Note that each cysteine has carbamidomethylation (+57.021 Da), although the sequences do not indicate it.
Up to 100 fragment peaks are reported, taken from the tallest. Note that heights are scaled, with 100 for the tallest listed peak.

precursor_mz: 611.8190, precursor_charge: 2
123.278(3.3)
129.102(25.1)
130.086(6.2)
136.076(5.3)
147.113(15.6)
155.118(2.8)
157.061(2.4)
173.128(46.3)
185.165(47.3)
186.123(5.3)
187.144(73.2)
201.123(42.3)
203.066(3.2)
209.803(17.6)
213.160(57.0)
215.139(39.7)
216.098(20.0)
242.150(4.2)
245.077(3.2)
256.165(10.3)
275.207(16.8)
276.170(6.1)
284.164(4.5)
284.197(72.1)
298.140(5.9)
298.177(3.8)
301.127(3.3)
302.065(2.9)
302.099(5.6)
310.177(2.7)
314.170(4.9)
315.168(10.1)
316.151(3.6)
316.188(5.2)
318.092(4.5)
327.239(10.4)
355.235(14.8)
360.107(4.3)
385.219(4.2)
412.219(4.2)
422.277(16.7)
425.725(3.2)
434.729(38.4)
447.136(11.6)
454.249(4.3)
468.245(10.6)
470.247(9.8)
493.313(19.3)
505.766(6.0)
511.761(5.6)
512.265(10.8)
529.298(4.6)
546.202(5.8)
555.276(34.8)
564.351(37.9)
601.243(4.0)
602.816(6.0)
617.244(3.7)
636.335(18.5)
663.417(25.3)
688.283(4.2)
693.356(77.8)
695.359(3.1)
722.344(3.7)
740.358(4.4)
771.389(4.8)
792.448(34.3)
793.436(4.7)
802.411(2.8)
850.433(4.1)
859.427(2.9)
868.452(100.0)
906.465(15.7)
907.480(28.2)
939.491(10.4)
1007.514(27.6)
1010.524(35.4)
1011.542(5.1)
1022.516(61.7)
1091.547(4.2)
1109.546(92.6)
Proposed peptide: ISDDEVAAFKK (99%)
Modified residues: none
Chemical formula: C54H87N13O19
Calculated monoisotopic mass: 1221.6241 Da
Cleavages seen: 9 of 10
Peak identities: y1-H2O at 129.102 | y1-NH3 at 130.086 | y1 at 147.113 | a2 at 173.128 | b2 at 201.123 | int(VAA) at 242.150 | y2 at 275.207 | b3-H2O at 298.140 | b3 at 316.151 | int(SDD) at 318.092 | int(DDE) at 360.107 | y3 at 422.277 | int(SDDE) at 447.136 | y8²⁺ at 454.249 | y4 at 493.313 | y9²⁺ at 511.761 | y10²⁺ at 555.276 | y5 at 564.351 | prec-H2O²⁺ at 602.816 | y6 at 663.417 | y8 at 907.480 | y9 at 1022.516 | y10-H2O at 1091.547 | y10 at 1109.546

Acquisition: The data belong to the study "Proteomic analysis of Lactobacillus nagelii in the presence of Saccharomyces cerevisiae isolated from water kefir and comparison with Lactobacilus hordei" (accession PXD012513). Label-free proteomics of water kefir lactic acid bacteria (Lactobacillus nagelii and Lactobacillus hordei) grown alone or in co-culture with Saccharomyces cerevisiae, to predict metabolic exchange between bacteria and yeast. Cultures were grown in water kefir medium for 10 h in triplicate; this dataset holds a single-culture L. hordei run. Sample conditions: organism: Liquorilactobacillus hordei; strain: TMW 1.1822; material: whole culture cells; treatment: none (single culture); time: 10 hour; medium: water kefir medium. Proteins were proteolysed with trypsin. Fragmentation was carried out by HCD, with Q Exactive HF as the instrument.